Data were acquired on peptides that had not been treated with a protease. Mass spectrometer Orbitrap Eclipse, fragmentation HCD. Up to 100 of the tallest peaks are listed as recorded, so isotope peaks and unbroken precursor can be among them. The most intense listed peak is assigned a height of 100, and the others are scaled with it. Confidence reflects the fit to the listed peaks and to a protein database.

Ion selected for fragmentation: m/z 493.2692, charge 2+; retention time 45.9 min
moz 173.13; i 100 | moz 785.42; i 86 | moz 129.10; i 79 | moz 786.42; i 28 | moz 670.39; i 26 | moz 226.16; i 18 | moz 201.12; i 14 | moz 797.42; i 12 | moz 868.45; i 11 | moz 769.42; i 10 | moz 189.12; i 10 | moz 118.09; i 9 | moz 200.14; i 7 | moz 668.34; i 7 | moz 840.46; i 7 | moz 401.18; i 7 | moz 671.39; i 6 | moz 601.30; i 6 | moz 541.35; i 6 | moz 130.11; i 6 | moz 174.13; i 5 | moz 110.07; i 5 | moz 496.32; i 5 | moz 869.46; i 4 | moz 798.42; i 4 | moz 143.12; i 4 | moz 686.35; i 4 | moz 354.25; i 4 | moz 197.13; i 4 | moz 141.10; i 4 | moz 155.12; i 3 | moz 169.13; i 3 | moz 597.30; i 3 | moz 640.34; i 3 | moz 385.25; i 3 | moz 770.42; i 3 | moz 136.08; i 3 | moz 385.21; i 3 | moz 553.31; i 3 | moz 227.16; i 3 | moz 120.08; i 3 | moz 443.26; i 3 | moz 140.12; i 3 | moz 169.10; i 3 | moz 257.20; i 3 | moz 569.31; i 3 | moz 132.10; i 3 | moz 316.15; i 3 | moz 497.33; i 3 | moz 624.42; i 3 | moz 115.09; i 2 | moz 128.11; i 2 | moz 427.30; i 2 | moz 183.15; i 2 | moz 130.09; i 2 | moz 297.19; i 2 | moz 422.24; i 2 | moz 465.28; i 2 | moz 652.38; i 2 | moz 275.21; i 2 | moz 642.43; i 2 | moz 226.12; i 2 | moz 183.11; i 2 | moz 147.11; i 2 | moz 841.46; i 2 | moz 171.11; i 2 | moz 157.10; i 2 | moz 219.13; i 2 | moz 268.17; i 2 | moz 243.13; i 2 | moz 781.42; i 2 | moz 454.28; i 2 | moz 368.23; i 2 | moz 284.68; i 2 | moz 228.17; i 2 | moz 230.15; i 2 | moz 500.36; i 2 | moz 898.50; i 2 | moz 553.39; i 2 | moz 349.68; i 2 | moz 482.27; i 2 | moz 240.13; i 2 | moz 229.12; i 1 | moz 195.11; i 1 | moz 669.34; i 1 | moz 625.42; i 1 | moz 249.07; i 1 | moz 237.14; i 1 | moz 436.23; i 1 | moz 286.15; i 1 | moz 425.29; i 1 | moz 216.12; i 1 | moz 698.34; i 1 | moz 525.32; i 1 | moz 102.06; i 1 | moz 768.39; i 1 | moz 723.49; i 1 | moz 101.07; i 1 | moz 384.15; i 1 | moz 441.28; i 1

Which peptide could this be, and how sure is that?
SLDERPVAV (prob. 0.99)

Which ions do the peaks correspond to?
102.06 (immonium E) | 118.09 (y1) | 169.13 (int. PV-CO) | 171.11 (y2-H2O) | 173.13 (a2) | 174.13 (a2 isotope) | 183.11 (b2-H2O) | 189.12 (y2) | 197.13 (int. PV) | 201.12 (b2) | 229.12 (int. LD) | 268.17 (int. PVA) | 286.15 (int. ER) | 316.15 (b3) | 349.68 (b6++) | 385.25 (y4) | 401.18 (int. DER) | 482.27 (int. ERPV) | 541.35 (y5) | 601.30 (b5) | 652.38 (y6-H2O) | 670.39 (y6) | 671.39 (y6 isotope) | 698.34 (b6) | 768.39 (y7-NH3) | 769.42 (a7) | 770.42 (a7 isotope) | 785.42 (y7) | 786.42 (y7 isotope) | 797.42 (b7) | 798.42 (b7 isotope) | 840.46 (a8) | 841.46 (a8 isotope) | 868.45 (b8) | 869.46 (b8 isotope) | 898.50 (y8)

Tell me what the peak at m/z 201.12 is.
m/z 201.12 is due to b2, that is, the first 2 residues (SL), charge 1+.

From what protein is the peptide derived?
Bone morphogenetic protein receptor type-2 (BMPR2, Q13873), residues 221 to 229.

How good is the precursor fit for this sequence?
The calculated m/z equals 493.2693; accordingly, the error equals -0.2 ppm.

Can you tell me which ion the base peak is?
For m/z 173.13, the assignment is a2: the first 2 residues (SL), charge 1+, minus CO.